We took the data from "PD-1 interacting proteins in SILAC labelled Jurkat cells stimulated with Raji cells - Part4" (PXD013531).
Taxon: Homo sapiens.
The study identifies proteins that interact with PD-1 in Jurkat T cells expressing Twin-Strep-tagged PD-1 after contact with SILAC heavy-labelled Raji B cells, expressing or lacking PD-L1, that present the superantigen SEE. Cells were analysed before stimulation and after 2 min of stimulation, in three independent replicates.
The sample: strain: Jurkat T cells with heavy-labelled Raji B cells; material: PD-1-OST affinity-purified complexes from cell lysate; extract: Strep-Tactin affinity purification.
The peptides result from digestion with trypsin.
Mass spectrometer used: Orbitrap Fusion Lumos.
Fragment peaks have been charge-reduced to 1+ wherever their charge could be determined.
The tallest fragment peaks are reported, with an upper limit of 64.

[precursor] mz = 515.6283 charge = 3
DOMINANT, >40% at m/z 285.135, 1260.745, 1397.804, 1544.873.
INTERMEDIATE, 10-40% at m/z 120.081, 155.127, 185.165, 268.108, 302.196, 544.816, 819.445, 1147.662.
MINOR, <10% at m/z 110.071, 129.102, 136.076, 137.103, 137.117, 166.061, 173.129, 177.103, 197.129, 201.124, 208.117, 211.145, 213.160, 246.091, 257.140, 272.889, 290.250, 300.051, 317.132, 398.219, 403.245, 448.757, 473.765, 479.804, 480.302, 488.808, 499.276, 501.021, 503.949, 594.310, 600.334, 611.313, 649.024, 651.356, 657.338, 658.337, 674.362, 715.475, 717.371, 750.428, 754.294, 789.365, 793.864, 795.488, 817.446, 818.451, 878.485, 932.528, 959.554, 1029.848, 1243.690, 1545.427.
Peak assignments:
  155.13 y(1) +K(+8.01)
  302.20 y(2) +F
  403.25 y(3) +T
  1147.66 y(10)
  1260.75 y(11) +L
  1397.80 y(12) +H
  285.14 b(2) +FH
  398.22 b(3) +L
  473.77 b(8)^2
  1243.69 b(11) +PVT
  137.12 y(1)-18
  257.14 a(2)
  1544.87 precursor
  173.13 internal VT-28
  197.13 internal PV
  201.12 internal VT
  211.15 internal PI
  110.07 H immonium
  120.08 F immonium
Possible peptides:
* FHLGDR(+10.01)PIPVTFK(+8.01) (99%)
Modified residues: a heavy SILAC label on R6 and a heavy SILAC label on K13; Calculated monoisotopic mass: 1543.8630 Da; Precursor mass error: +0.0 ppm; Share of listed intensity explained: 63%; Bonds covered: 7 of 12; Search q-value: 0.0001; Protein match: TraB domain-containing protein (TRABD, Q9H4I3); Protein's organism: Homo sapiens; Observed mass: 1543.863 Da